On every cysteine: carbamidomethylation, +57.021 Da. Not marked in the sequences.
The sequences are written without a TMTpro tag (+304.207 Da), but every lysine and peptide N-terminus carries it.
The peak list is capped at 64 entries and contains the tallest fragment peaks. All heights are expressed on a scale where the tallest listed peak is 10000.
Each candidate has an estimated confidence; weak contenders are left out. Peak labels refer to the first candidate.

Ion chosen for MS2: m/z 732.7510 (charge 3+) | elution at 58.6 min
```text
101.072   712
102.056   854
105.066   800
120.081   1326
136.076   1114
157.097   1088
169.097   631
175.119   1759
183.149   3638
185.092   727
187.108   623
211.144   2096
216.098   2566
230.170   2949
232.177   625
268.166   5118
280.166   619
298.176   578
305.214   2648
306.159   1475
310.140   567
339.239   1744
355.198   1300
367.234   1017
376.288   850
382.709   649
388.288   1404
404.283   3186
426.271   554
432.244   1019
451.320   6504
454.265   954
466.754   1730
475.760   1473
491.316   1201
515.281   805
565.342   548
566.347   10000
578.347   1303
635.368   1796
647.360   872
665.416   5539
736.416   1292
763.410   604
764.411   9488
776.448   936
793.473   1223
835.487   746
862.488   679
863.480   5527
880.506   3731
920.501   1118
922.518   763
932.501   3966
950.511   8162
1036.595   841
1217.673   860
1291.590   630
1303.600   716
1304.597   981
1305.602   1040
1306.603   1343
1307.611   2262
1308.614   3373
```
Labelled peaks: y1 +K at 451.320, y2 +D at 566.347, y3 +V at 665.416, y4 +Q at 793.473, y5 +S at 880.506, y7 +GV at 1036.595, b1 +V at 404.283, b2 +S at 491.316, b3 +S at 578.347, b4 +G at 635.368, b5 +E at 764.411, b6 +V at 863.480, b7 +S at 950.511, b10 +PLG at 1217.673, y4-NH3 at 776.448, y5-H2O at 862.488, y5-NH3^2+ at 432.244, b7-H2O at 932.501, a1 at 376.288, a5 at 736.416, a6 at 835.487, a7 at 922.518, int GV at 157.097, int VS-H2O at 169.097, int PL-CO at 183.149, int SP at 185.092, int VS at 187.108, int PL at 211.144, int SQ at 216.098, int PLG at 268.166, int SPL-H2O at 280.166, int SPL at 298.176, int SPLG at 355.198, int PLGV at 367.234, int PLGVS at 454.265, immonium Q at 101.072, immonium E at 102.056, intact tag at 305.214
Best match: VSSGEVSPLGVSQVDK, probability 0.99
PTMs: only the fixed ones
Chemical formula: C83[13C]14H164N20[15N]4O32
Precursor mass error: +0.8 ppm
Bonds covered: 14 of 15
Precursor neutral mass: 2195.231 Da

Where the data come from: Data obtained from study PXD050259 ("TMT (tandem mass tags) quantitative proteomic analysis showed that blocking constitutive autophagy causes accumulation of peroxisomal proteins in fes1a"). The sample was obtained from Arabidopsis thaliana. The proteins underwent trypsin digestion. The instrument was Q Exactive HF, and the fragmentation method was HCD.